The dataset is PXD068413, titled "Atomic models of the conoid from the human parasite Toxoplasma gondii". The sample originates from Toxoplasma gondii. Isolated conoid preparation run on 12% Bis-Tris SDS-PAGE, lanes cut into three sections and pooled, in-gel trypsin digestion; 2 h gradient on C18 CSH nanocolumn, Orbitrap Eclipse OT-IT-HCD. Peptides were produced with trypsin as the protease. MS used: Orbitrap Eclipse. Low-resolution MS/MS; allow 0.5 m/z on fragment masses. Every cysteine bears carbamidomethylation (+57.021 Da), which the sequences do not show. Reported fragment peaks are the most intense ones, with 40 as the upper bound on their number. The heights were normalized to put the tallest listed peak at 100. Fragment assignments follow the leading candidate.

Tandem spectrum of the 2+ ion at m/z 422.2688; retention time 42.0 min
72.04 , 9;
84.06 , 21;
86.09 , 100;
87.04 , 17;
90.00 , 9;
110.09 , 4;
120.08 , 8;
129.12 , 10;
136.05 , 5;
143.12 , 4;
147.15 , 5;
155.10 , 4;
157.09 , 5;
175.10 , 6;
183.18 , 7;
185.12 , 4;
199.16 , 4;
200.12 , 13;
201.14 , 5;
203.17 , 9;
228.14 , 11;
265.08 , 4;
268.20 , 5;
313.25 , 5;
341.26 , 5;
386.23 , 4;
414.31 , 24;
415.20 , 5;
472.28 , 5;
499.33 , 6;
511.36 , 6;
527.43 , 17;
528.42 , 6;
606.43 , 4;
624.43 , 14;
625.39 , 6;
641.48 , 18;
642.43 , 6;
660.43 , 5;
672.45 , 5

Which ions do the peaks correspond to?
90.00 y1 +A
203.17 y2 +L
200.12 b2 +KA
414.31 b4 +TL
527.43 b5 +I
641.48 b6 +N
72.04 y1-18
185.12 y2-18
183.18 b2-17
624.43 b6-17
86.09 imm L/I
415.20 b4 iso1
528.42 b5 iso1
625.39 b6-17 iso1
642.43 b6 iso1

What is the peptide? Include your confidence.
KATLINLA
Confidence: 99%
Other contenders: nothing close

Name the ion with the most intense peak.
The annotation at m/z 86.09 is imm L/I, which stands for the immonium ion of leucine or isoleucine.

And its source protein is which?
Uncharacterized protein (TGME49_228770, S8F1K1), residues 535 to 542.

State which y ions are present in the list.
y1 and y2.

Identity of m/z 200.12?
At m/z 200.12: b2, corresponding to the first 2 residues (KA), charge 1+.